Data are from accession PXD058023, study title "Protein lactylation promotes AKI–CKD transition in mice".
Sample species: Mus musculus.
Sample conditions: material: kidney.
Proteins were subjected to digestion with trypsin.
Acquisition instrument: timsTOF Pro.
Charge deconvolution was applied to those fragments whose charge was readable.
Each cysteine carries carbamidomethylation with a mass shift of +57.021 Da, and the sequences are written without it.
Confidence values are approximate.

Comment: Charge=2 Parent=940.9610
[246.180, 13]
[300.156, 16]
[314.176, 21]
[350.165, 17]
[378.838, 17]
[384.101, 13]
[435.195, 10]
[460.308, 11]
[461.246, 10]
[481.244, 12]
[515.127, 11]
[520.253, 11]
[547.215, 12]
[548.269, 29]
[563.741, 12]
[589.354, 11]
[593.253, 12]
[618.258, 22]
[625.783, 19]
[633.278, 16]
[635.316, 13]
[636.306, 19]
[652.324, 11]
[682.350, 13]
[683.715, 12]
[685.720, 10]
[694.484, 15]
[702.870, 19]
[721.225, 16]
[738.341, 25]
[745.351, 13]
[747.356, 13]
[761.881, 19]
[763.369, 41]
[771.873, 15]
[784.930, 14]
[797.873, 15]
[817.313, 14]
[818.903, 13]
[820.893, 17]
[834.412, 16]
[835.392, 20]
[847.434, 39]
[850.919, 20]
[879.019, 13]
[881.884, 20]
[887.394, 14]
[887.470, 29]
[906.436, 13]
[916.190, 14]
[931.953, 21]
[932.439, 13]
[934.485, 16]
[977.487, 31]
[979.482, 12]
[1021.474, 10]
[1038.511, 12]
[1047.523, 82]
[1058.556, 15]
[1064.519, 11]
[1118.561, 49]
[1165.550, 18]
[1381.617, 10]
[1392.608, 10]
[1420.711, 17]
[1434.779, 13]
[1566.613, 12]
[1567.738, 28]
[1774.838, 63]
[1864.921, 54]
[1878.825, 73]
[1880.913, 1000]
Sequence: LAEFSSQAAEEEEK(hib)VK
Match confidence: favoured, 80%
Other contenders: LAEFSSQAAEEEEKVK(hib) (outside chance, 10%)
Too few site-determining ions to place the modification firmly.
From protein: Myosin-14 (Myh14, Q6URW6); Residues: 1029-1044; Taxon: Mus musculus
Ions assigned for the leading candidate: 246.180 [y2]; 460.308 [y3]; 589.354 [y4]; 847.434 [y6]; 1047.523 [y8]; 1118.561 [y9]; 1567.738 [y13]; 314.176 [b3]; 461.246 [b4]; 548.269 [b5]; 635.316 [b6]; 763.369 [b7]; 834.412 [b8]; 745.351 [b7-H2O]; 931.953 [precursor-H2O++]; 932.439 [precursor-NH3++]; 1880.913 [precursor]